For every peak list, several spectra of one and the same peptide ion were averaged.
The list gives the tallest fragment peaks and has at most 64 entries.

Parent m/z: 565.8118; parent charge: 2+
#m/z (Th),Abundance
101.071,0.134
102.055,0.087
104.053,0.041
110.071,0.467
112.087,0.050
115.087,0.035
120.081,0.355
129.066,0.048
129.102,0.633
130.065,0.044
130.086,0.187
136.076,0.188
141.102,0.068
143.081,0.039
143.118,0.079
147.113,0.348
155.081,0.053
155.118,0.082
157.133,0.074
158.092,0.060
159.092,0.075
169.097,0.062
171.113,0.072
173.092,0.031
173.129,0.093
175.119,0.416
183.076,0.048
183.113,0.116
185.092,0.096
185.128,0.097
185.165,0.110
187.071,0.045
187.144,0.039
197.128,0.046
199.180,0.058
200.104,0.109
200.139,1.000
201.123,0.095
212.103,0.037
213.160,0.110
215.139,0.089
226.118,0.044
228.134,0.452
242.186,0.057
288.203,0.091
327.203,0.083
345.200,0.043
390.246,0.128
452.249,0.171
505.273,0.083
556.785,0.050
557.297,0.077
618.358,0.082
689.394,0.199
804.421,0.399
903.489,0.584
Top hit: NIVDAIDKSR 99%
Modified residues: none; Elemental formula: C47H83N15O17; Theoretical neutral mass: 1129.6091 Da; Taxon: Escherichia coli; Stretches of unproven order: N1-I2, K8-S9
Interpreted peaks:
imm(R-17) 112.087
AI-28 internal 157.133
y(1)-17 158.092
y(1) 175.119
AI internal 185.128
IV-28 internal 185.165
DA internal 187.071
a(2) 200.139
IV internal 213.160
b(2) 228.134
b(3) 327.203
y(6)^2 345.200
y(3) 390.246
y(8)^2 452.249
y(4) 505.273
precursor-17^2 557.297
y(5) 618.358
y(6) 689.394
y(7) 804.421
y(8) 903.489

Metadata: The sample is from Escherichia coli. Spectra were acquired by HCD fragmentation.